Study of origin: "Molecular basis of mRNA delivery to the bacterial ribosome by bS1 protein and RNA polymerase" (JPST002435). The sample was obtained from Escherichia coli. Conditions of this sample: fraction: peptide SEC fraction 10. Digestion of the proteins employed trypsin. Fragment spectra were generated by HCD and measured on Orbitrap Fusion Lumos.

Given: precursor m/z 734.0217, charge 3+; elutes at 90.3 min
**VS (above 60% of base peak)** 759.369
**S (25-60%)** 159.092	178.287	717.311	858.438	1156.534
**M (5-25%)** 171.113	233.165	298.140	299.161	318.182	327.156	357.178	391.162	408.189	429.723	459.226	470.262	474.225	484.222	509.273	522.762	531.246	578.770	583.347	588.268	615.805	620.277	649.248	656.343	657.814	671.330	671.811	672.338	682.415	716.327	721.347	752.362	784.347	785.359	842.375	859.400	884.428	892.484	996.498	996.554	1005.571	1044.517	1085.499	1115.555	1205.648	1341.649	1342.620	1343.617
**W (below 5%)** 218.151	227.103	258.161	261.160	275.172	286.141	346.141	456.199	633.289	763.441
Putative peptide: VAFYTNYPEAWVSYYQAK - 99%
Formula: C107H142N22O29; Monoisotopic mass: 2199.0313 Da; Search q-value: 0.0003; Protein's organism: Escherichia coli; Precursor neutral mass: 2199.043 Da
What each peak is:
| m/z | ion |
|---|---|
| 218.151 | y2 +AK |
| 509.273 | y4 +YQ |
| 672.338 | y5 +Y |
| 759.369 | y6 +S |
| 858.438 | y7 +V |
| 429.723 | y7++ |
| 1044.517 | y8 +W |
| 522.762 | y8++ |
| 1115.555 | y9 +A |
| 1341.649 | y11 +PE |
| 671.330 | y11++ |
| 171.113 | b2 +VA |
| 318.182 | b3 +F |
| 859.400 | b7 |
| 1085.499 | b9 +PE |
| 1156.534 | b10 +A |
| 1342.620 | b11 +W |
| 842.375 | b7-NH3 |
| 227.103 | int. PE |
| 298.140 | int. PEA |
| 484.222 | int. PEAW |
| 159.092 | imm(W) |
| 1343.617 | b11 M+1 |